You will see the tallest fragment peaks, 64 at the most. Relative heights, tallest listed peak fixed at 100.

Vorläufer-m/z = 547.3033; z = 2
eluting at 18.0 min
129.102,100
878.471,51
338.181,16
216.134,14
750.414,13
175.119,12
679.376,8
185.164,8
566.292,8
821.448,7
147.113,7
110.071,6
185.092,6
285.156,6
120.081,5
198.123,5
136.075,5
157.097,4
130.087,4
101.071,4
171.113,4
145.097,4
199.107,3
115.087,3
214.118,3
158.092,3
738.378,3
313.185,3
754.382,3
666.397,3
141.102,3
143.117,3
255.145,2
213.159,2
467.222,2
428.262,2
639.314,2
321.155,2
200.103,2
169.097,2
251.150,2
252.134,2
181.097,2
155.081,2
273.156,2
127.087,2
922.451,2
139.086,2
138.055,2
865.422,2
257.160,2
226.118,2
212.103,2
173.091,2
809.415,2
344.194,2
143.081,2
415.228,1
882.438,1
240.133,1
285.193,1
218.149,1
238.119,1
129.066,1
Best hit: SKGAAIVEYR (prob. 99%)
Elemental formula: C48H80N14O15 | Theoretical neutral mass: 1092.5928 Da | Error: -0.6 ppm | Explained intensity: 48% | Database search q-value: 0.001 | Order taken from the database: S1-K2
Labelled peaks:
ion	m/z
y8	878.471
y2	338.181
b2	216.134
y6	750.414
y1	175.119
y5	679.376
int IV-CO	185.164
y4	566.292
y7	821.448
b2-H2O	198.123
Imm-Y	136.075
int GA-CO	101.071
b2-NH3	199.107
int AA-CO	115.087
y1-NH3	158.092
int GAAI	313.185
b3-H2O	255.145
int IV	213.159
y3	467.222
y2-NH3	321.155
int GAA	200.103
b3	273.156
int KGA	257.160
b4	344.194
int AA	143.081
b5	415.228
int GA	129.066

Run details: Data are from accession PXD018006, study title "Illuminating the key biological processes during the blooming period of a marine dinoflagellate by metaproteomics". Sample source (organism): Prorocentrum donghaiense. The sample: material: cells (field phytoplankton); setting: coastal sea, dinoflagellate bloom area; extract: tryptic peptides, high-pH reversed-phase fraction. Digested with trypsin. Acquisition details: instrument Q Exactive HF, fragmentation HCD.